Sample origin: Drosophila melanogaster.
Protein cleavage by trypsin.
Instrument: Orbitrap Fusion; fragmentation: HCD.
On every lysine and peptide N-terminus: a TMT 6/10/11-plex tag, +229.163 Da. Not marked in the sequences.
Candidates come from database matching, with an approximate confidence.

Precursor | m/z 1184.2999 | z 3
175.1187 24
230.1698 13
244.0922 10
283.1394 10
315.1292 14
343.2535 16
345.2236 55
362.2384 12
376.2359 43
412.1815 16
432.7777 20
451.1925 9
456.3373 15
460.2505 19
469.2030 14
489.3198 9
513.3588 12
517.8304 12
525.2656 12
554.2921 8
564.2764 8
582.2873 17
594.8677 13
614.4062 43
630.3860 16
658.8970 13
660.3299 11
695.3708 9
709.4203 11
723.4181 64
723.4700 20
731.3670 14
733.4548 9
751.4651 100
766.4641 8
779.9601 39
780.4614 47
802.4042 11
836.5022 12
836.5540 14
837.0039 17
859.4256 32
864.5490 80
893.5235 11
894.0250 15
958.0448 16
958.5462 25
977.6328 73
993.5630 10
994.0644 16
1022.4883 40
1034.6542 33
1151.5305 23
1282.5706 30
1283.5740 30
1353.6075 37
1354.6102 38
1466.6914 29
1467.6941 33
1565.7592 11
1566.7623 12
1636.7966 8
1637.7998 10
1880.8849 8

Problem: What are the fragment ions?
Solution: y(1) 175.12, y(3) 345.22, y(4) 460.25, y(6) 660.33, y(7) 731.37, y(8) 802.40, y(9) 859.43, y(10) 1022.49, y(11) 1151.53, y(12) 1282.57, y(13) 1353.61, y(14) 1466.69, y(15) 1565.76, y(16) 1636.80, b(1) 343.25, b(2) 456.34, b(3) 513.36, b(4) 614.41, b(5) 751.47, b(5)^2 376.24, b(6) 864.55, b(6)^2 432.78, b(7) 977.63, b(7)^2 489.32, b(8) 1034.65, b(8)^2 517.83, b(10)^2 594.87, b(11)^2 630.39, b(12)^2 658.90, b(13)^2 723.42, b(14)^2 779.96, b(15)^2 836.50, b(16)^2 893.52, b(17)^2 958.04, b(18)^2 993.56, b(5)-18 733.45, a(5) 723.47, a(6) 836.55, NE internal 244.09, GPGA internal 283.14, NEA internal 315.13, PGAGE internal 412.18, PGAGEL internal 525.27, intact tag 230.17, b(14)^2 iso1 780.46, b(15)^2 iso1 837.00, b(16)^2 iso1 894.03, b(17)^2 iso1 958.55, b(18)^2 iso1 994.06, y(12) iso1 1283.57, y(13) iso1 1354.61, y(14) iso1 1467.69, y(15) iso1 1566.76, y(16) iso1 1637.80

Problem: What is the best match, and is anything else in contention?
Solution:
* ILGTHIIGPGAGELINEAVLAMEYGAAAEDVAR, probability 99%

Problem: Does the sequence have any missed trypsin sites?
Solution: No.

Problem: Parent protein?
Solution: Dihydrolipoyl dehydrogenase (Dld, Q9VVL7), residues 445 to 477.